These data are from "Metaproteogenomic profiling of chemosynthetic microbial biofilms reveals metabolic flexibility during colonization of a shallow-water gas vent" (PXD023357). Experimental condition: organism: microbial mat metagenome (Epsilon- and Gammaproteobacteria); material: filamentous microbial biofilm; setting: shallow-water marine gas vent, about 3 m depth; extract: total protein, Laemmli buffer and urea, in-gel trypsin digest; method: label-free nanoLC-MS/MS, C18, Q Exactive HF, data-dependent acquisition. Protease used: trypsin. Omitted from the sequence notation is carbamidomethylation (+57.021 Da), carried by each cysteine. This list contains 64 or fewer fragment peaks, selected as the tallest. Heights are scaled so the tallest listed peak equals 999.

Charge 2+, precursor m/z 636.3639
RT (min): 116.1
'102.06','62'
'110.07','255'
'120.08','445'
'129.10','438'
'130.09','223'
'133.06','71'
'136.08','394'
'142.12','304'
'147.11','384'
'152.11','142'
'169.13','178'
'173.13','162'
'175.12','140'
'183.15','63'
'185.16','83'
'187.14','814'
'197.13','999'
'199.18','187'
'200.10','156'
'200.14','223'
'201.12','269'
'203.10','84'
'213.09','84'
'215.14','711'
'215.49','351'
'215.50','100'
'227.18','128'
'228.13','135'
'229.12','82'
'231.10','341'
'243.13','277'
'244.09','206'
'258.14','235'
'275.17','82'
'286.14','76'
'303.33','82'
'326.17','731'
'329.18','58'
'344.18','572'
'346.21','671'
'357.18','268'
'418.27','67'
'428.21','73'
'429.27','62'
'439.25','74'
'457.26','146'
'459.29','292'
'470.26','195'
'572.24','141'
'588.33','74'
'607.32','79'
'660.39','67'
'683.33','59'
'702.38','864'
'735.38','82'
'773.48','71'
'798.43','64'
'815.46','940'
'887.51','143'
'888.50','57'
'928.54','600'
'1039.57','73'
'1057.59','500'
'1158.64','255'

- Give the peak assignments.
  147.11 is y1 | 275.17 is y2 | 346.21 is y3 | 459.29 is y4 | 588.33 is y5 | 702.38 is y6 | 815.46 is y7 | 928.54 is y8 | 1057.59 is y9 | 1158.64 is y10 | 215.14 is b2 | 344.18 is b3 | 457.26 is b4 | 129.10 is y1-H2O | 130.09 is y1-NH3 | 258.14 is y2-NH3 | 329.18 is y3-NH3 | 798.43 is y7-NH3 | 1039.57 is y9-H2O | 197.13 is b2-H2O | 326.17 is b3-H2O | 439.25 is b4-H2O | 187.14 is a2 | 429.27 is a4 | 199.18 is LL-CO internal | 200.10 is AQ internal | 200.14 is LN-CO internal | 203.10 is TE-CO internal | 213.09 is TE-H2O internal | 227.18 is LL internal | 228.13 is LN internal | 231.10 is TE internal | 243.13 is EL internal | 244.09 is NE internal | 357.18 is LNE internal | 428.21 is NEIA internal | 470.26 is ELLN internal | 102.06 is immonium E

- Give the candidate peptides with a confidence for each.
  LTELLNEIAQK
Reliability: 99%

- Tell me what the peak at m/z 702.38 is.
  The signal at m/z 702.38 is annotated y6: the last 6 residues (NEIAQK), charge 1+.